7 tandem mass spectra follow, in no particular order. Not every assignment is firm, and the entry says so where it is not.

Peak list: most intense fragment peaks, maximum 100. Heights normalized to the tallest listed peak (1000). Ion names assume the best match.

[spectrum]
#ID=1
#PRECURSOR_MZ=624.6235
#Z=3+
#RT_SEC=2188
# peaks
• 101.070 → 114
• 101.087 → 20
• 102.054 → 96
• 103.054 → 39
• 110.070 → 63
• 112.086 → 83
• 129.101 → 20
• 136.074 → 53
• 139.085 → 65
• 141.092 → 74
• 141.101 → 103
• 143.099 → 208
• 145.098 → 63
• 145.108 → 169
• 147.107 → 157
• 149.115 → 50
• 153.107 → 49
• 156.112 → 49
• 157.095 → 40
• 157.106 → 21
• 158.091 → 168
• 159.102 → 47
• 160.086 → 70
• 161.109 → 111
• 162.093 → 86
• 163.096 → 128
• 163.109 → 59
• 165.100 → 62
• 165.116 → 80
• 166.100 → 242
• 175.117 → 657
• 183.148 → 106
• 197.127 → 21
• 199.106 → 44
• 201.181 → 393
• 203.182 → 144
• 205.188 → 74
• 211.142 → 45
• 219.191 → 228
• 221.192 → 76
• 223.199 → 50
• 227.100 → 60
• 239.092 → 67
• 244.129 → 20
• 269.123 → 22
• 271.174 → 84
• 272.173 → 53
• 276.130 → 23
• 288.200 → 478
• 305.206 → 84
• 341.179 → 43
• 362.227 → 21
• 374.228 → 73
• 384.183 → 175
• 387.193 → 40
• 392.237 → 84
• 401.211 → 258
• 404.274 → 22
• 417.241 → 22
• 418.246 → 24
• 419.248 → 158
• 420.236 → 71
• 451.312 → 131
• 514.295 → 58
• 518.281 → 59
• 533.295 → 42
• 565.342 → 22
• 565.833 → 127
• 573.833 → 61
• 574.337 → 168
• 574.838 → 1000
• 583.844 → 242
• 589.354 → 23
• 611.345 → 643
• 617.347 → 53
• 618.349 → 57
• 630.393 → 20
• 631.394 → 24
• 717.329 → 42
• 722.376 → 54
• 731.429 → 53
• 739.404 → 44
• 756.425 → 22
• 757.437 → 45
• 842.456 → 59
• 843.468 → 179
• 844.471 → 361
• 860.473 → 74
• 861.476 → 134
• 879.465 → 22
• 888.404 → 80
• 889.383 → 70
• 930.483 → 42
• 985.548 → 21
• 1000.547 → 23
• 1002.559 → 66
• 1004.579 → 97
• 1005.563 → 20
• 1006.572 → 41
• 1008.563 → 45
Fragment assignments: -
First choice: no confident match
Observed mass: 1870.849 Da

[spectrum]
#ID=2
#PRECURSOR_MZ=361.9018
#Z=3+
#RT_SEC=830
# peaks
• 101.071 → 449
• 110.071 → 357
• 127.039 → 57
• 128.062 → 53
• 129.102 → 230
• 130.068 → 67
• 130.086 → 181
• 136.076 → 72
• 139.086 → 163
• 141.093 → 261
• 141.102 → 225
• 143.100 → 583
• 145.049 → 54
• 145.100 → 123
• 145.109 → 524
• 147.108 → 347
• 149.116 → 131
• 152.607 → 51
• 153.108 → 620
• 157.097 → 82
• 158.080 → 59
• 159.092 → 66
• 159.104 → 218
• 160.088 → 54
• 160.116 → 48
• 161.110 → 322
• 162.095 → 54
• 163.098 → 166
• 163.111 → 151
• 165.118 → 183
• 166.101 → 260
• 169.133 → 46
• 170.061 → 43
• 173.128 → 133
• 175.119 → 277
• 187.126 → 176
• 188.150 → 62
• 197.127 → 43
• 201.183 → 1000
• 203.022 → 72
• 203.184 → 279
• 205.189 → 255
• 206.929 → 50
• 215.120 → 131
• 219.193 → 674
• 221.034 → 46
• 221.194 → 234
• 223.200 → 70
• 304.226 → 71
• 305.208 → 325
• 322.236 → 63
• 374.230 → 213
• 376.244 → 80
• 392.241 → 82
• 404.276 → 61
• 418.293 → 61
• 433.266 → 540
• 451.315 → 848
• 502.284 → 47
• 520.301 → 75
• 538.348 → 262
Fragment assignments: -
First choice: no reliable match
Observed mass: 1082.684 Da

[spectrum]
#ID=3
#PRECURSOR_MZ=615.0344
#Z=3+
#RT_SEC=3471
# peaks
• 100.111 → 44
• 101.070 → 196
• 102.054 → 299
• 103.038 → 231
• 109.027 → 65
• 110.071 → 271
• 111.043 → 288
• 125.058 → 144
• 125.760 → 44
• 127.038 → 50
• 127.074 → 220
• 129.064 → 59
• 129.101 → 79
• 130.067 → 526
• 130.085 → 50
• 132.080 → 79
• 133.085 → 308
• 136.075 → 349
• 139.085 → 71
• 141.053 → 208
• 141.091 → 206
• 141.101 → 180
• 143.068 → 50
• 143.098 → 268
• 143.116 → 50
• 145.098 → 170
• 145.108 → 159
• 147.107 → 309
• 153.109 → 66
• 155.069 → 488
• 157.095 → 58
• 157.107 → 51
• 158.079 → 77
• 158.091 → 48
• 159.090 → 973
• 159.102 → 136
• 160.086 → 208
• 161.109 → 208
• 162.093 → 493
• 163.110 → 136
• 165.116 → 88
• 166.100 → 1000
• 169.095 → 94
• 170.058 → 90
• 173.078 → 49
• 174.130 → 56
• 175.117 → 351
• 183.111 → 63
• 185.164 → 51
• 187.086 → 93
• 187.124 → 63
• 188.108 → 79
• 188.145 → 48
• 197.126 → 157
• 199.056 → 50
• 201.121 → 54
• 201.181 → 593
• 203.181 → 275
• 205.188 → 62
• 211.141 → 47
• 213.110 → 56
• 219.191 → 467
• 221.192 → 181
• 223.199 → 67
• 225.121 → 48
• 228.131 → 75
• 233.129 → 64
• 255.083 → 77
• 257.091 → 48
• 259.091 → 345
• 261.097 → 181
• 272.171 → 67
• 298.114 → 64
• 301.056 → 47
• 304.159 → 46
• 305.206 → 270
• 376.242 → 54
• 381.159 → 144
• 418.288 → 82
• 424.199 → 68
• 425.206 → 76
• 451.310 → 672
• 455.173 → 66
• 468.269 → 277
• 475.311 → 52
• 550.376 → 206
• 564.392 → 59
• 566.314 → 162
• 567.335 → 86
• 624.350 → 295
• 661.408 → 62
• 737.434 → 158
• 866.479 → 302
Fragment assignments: -
First choice: unknown
Observed mass: 1842.081 Da

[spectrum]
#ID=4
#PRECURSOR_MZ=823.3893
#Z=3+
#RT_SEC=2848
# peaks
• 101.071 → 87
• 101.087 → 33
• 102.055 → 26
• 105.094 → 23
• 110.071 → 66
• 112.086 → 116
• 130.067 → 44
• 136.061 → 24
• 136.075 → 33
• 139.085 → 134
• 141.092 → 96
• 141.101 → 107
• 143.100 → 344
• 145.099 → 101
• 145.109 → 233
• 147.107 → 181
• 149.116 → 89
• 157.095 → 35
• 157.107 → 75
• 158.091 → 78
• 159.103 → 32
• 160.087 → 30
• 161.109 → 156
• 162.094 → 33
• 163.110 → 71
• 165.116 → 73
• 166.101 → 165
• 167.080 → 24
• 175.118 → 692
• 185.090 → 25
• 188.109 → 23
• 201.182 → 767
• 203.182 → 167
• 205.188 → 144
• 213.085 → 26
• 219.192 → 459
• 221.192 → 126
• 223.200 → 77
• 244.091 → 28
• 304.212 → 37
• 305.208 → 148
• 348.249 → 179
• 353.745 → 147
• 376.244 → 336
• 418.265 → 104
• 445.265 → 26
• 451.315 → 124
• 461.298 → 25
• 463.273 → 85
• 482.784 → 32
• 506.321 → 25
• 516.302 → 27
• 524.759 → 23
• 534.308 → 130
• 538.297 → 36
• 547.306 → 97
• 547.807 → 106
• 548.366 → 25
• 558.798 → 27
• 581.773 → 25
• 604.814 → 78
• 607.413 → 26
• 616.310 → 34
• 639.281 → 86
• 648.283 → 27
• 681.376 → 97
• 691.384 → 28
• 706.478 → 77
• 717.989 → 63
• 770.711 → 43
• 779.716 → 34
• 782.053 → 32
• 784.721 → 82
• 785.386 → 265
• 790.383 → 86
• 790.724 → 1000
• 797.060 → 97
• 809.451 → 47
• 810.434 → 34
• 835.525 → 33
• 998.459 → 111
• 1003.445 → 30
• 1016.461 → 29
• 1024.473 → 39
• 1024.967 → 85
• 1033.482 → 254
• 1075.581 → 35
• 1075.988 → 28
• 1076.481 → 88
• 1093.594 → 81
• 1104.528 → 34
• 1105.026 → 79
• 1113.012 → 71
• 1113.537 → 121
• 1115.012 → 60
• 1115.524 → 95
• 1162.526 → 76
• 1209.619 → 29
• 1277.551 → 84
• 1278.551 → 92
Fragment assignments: -
First choice: unassigned
Observed mass: 2467.146 Da

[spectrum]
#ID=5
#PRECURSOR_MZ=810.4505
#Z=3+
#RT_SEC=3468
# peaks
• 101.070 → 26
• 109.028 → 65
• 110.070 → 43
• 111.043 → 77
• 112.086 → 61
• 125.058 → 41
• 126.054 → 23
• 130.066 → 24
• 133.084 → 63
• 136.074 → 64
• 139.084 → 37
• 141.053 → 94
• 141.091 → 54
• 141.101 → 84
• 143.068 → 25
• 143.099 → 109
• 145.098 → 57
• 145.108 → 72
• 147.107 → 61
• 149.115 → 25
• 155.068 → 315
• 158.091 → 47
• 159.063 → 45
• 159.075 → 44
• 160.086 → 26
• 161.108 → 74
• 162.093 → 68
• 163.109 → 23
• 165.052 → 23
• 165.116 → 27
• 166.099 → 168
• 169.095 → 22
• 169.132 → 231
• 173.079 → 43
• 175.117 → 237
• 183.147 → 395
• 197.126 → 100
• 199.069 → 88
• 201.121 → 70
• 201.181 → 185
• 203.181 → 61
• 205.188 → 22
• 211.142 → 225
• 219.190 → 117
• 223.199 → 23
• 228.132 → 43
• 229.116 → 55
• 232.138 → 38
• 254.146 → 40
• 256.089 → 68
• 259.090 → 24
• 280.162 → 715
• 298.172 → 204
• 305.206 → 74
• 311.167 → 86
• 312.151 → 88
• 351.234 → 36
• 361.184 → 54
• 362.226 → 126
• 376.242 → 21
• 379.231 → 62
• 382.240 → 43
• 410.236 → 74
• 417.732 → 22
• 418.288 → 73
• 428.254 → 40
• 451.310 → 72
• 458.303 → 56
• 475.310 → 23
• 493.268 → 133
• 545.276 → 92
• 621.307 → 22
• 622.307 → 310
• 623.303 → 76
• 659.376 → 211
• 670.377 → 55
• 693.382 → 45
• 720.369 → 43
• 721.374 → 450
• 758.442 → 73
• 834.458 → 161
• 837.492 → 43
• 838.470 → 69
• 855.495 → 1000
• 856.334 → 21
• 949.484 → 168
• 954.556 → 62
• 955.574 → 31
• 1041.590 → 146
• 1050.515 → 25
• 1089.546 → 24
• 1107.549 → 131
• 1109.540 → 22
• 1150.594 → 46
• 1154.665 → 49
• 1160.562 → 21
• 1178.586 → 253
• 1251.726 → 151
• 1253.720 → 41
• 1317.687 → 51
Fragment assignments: -
First choice: no reliable match
Observed mass: 2428.330 Da

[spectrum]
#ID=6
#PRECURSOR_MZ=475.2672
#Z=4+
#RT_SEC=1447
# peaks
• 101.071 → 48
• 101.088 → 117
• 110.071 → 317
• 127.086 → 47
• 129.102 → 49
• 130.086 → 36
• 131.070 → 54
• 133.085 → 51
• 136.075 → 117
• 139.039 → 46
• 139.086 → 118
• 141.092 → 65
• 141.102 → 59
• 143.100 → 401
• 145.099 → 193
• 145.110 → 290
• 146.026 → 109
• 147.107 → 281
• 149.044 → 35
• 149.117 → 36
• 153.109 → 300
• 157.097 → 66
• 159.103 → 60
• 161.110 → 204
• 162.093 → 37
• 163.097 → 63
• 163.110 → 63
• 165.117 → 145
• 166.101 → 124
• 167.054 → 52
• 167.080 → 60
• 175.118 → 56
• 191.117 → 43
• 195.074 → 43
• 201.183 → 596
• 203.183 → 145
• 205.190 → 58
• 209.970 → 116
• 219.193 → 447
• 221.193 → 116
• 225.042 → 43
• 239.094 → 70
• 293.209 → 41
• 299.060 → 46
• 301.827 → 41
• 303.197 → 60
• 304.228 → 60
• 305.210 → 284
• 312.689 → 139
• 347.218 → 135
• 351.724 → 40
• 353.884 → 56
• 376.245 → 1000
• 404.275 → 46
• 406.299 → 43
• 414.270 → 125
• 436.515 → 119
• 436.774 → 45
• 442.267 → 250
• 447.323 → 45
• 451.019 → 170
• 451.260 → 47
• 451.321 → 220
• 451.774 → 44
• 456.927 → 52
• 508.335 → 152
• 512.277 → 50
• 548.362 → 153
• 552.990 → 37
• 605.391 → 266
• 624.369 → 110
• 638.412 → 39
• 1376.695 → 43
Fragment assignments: -
First choice: no confident match
Observed mass: 1897.040 Da

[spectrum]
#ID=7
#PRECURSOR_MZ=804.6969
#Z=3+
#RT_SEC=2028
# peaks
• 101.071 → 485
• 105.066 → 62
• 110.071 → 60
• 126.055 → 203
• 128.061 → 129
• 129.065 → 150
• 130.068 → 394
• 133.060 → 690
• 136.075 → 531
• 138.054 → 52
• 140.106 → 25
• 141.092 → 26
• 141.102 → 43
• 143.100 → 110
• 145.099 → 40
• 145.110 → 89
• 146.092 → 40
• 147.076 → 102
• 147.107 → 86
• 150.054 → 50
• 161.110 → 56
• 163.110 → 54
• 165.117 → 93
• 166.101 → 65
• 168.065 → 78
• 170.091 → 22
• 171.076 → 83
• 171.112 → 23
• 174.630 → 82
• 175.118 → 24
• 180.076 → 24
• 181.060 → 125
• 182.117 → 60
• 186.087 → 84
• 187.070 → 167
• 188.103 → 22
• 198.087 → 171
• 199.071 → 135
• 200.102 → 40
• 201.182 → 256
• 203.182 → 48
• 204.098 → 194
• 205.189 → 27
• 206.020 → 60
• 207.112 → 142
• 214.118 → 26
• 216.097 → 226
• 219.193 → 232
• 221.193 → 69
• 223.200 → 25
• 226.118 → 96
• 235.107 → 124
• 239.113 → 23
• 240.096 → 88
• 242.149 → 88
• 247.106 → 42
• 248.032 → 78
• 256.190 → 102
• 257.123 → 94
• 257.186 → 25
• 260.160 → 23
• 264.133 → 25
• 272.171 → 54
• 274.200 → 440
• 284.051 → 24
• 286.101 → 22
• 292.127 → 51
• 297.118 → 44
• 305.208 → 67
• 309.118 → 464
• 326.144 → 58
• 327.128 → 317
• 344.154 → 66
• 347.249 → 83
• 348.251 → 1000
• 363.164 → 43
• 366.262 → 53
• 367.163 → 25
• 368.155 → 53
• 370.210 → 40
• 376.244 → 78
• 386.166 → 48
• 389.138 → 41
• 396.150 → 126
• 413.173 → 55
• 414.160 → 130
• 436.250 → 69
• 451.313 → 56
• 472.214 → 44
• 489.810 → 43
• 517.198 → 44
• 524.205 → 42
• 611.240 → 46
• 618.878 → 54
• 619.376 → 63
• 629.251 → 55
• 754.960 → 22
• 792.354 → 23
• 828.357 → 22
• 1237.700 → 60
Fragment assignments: -
First choice: not identified
Observed mass: 2411.069 Da

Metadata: Protein digestion was performed with trypsin. Tandem mass spectra were obtained on Q Exactive HF by means of HCD fragmentation.